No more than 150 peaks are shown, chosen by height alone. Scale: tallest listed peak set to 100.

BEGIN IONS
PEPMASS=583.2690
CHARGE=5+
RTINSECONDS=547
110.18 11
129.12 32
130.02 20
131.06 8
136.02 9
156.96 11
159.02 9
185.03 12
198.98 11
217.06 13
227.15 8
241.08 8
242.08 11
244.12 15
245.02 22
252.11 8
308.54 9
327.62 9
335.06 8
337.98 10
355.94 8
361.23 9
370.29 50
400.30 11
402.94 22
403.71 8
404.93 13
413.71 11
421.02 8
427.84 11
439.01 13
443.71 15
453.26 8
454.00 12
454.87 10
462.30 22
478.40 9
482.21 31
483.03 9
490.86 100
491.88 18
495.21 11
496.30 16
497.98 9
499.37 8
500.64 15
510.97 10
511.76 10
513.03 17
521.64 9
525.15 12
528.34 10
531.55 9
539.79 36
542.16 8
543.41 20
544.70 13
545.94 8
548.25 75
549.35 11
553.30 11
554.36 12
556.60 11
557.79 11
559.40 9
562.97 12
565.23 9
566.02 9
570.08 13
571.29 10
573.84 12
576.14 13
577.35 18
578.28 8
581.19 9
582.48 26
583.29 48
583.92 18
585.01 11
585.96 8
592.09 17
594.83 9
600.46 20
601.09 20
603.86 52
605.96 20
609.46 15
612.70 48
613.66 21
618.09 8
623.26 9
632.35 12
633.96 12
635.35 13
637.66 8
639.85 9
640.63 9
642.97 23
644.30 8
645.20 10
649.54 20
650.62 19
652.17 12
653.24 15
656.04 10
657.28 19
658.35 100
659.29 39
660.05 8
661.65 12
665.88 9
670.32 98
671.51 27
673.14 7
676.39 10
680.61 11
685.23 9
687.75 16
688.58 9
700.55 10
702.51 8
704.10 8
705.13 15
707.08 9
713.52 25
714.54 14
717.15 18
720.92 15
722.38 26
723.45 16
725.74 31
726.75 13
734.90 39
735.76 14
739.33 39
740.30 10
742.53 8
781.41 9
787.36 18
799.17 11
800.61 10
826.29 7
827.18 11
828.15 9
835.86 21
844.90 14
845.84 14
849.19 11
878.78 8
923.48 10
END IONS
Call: ASEDKKPSENNDEEDEDGPSPNKRPK
Match probability: 0.99
Competing matches: none
Mods: none
Monoisotopic mass: 2911.3068 Da
Intensity explained: 28%
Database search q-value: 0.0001
Residues whose order the peaks leave open: A1-S2, E3-D12, P19-S20, P21-N22, P25-K26
Ions assigned:
- y1-H2O+, 129.12
- b2+, 159.02
- y2+, 244.12
- y6++, 370.29
- y3+, 400.30
- b13+++, 482.21
- y9++, 490.86
- y4+, 528.34
- y10++, 548.25
- y11++, 612.70
- b12++, 658.35
- y12++, 670.32
- y13++, 734.90
- y6+, 739.33
- y6+ isotope, 740.30
- b14++, 787.36
- b15++, 844.90
- y8+, 923.48

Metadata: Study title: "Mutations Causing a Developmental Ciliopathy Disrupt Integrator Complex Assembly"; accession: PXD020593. Species listed for the study: Drosophila melanogaster and Homo sapiens. The sample: strain: S2. Cleavage enzyme: trypsin. Which instrument? Orbitrap Fusion. Fragment m/z values are accurate only to about 0.5.